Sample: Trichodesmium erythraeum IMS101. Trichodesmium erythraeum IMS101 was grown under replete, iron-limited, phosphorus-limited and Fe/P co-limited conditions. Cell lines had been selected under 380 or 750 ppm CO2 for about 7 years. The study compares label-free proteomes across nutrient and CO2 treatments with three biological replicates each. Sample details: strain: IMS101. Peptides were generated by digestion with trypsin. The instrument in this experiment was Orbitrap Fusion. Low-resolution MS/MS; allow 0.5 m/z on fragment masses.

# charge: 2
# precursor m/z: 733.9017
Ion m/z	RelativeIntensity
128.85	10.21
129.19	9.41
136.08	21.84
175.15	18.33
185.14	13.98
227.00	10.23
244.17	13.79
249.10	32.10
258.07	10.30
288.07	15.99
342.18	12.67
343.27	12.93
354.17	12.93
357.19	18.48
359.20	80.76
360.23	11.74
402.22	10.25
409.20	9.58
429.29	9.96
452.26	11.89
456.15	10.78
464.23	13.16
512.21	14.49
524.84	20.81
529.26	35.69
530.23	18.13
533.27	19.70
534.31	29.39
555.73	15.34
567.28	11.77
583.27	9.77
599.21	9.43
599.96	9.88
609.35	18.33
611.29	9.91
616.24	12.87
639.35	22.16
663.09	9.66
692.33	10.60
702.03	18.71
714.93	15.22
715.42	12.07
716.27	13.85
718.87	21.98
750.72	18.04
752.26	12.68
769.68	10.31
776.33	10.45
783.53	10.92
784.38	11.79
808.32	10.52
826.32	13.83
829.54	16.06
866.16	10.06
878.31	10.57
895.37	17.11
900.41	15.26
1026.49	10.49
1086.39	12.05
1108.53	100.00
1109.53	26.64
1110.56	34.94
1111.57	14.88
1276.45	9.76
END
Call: SRIPLPESLDPSR
Confidence in the match: 99%
Close rivals: -
Modified residues: none | Molecular formula: C63H107N19O21 | Precursor error: -0.0 ppm | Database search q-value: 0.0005 | Protein match: Uncharacterized protein (Tery_5011, Q10V01) | Protein's organism: Trichodesmium erythraeum
Peaks accounted for: 175.15 [y1], 359.20 [y3], 402.22 [y7++], 900.41 [y8], 1110.56 [y10], 555.73 [y10++], 244.17 [b2], 357.19 [b3], 567.28 [b5], 1108.53 [b10], 342.18 [y3-NH3], 456.15 [y4-H2O], 227.00 [b2-NH3], 776.33 [b7-NH3], 360.23 [y3 isotope], 1109.53 [b10 isotope], 1111.57 [y10 isotope]